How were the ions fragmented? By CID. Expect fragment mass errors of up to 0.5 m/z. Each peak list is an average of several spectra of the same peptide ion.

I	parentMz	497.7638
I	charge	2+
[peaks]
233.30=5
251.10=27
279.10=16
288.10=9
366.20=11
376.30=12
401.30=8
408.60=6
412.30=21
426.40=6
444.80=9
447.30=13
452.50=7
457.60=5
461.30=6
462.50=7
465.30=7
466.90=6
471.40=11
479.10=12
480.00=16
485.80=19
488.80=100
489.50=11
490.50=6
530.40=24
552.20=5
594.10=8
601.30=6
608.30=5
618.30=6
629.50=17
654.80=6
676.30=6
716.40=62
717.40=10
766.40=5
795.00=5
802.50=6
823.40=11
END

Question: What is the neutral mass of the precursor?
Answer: Evaluating 2 × (m/z − 1.00728) gives 993.513 Da.

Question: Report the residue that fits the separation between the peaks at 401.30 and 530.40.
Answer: A difference of 129.10 is observed; it matches glutamate (E), residue mass 129.04.

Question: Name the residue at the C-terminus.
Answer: R (arginine).

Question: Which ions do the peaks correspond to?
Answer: 288.10: y2 +LR, 401.30: y3 +I, 530.40: y4 +E, 629.50: y5 +V, 716.40: y6 +S, 279.10: b2 +DY, 366.20: b3 +S, 465.30: b4 +V, 594.10: b5 +E, 447.30: b4-H2O, 802.50: b7-H2O, 251.10: a2, 488.80: precursor-H2O++, 717.40: y6 M+1

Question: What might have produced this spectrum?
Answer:
1. DYSVEILR, 99%

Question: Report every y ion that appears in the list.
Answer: y2, y3, y4, y5 and y6.

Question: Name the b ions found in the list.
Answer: b2, b3, b4 and b5.